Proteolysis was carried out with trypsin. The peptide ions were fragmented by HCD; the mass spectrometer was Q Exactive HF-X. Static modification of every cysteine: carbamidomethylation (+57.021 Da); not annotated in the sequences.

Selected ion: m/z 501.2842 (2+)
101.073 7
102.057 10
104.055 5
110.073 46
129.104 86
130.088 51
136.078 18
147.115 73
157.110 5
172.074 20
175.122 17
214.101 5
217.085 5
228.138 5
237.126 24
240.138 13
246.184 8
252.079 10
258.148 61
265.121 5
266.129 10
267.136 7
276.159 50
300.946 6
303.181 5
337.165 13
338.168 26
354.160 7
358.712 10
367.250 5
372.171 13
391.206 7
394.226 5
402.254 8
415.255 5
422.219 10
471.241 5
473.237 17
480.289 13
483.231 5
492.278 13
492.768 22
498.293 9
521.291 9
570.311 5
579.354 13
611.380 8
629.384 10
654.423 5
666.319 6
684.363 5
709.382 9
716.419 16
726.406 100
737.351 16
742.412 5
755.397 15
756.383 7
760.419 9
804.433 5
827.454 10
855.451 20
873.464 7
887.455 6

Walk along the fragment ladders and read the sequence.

Given a precursor m/z of 501.2842 and a charge of 2+, the neutral mass equals 1000.554 Da.

b series, N-terminal end first, starting from the mass of a proton (1.007):
b? 367.250: +366.243 = an unresolved gap
b? 498.293: +131.043 = M
b? 611.380: +113.087 = L/I
b? 726.406: +115.026 = D
b? 855.451: +129.045 = E
Whole peptide (MH+, less water) minus the last b ion: 128.10 = K

Reading, N- to C-terminus: [366.243 Da]MLDEK (unresolved stretches are given as masses). L stands for leucine or isoleucine, which have the same mass.

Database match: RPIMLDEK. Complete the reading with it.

366.243: RPI, 366.238 by calculation
The whole peptide comes to 1000.538 Da, against 1000.554 measured.

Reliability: 99%
What each peak is: y1 147.115 | y2 276.159 | b3 367.250 | b4 498.293 | b5 611.380 | b6 726.406 | b7 855.451 | y1-H2O 129.104 | y1-NH3 130.088 | y2-H2O 258.148 | b6-NH3 709.382 | a7 827.454 | precursor-H2O²⁺ 492.278 | precursor-NH3²⁺ 492.768 | E immonium 102.057 | M immonium 104.055